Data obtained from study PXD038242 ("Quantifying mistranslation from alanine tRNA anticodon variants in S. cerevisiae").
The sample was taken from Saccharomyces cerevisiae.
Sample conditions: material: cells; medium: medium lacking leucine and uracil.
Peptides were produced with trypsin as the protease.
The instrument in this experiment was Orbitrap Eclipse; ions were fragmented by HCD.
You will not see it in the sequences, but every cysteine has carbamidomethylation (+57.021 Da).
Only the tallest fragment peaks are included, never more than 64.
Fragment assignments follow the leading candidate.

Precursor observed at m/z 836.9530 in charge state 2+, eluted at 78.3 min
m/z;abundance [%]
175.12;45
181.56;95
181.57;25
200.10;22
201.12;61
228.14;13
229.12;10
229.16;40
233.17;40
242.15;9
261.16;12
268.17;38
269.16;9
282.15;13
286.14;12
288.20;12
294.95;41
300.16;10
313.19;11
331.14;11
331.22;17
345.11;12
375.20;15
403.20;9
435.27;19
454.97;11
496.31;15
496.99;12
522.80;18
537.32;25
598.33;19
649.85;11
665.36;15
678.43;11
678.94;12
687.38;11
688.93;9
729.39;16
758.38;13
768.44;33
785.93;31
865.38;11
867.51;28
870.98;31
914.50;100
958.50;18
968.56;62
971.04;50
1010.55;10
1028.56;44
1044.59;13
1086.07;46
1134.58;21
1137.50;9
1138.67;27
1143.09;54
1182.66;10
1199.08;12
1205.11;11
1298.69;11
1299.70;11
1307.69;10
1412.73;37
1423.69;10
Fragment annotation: y7 at 968.56, y1 at 175.12, a2 at 233.17, y10 at 1412.73, y5 at 768.44, y6 at 867.51, y8 at 1138.67, y3 at 435.27, y4 at 598.33, b3 at 375.20, b2 at 261.16, y2 at 288.20, y9+i at 1299.70, y9^2 at 649.85, y9 at 1298.69
Proposed sequence: FINCK[Acetyl]TVK[Acetyl]YFLR [strong, 90%]
Modifications: acetylation on K5 and acetylation on K8; Monoisotopic mass: 1671.8807 Da; Bond coverage: 10 of 11; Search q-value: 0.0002; Observed mass: 1671.891 Da; Order not shown by the fragments: F1-I2